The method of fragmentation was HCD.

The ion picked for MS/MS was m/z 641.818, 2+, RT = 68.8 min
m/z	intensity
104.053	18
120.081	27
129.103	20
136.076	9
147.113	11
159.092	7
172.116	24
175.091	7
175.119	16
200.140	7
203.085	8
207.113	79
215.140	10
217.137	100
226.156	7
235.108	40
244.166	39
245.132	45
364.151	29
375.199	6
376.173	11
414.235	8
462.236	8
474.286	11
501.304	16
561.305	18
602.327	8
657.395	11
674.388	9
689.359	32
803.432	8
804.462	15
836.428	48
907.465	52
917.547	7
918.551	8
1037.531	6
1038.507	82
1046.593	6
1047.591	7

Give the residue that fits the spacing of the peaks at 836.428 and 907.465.
Observed 71.037, residue mass 71.037, matched to alanine (A).

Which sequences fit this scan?
MIMAFSNLAER
Assignment confidence: 99%

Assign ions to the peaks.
{"104.053": "imm(M)", "120.081": "imm(F)", "175.091": "int. MA-CO", "175.119": "y1", "203.085": "int. MA", "207.113": "int. FS-CO", "217.137": "a2", "235.108": "int. FS", "245.132": "b2", "375.199": "y3", "376.173": "b3", "462.236": "int. FSNL", "602.327": "y5", "689.359": "y6", "836.428": "y7", "907.465": "y8", "1038.507": "y9"}

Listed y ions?
y1, y3, y5, y6, y7, y8 and y9.

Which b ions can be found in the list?
b2 and b3.

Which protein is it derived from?
Ubiquitin conjugation factor E4 A (UBE4A, Q14139), residues 960 to 970.

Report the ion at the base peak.
The peak at m/z 217.137 is assigned to a2, which represents the first 2 residues (MI), charge 1+, minus CO.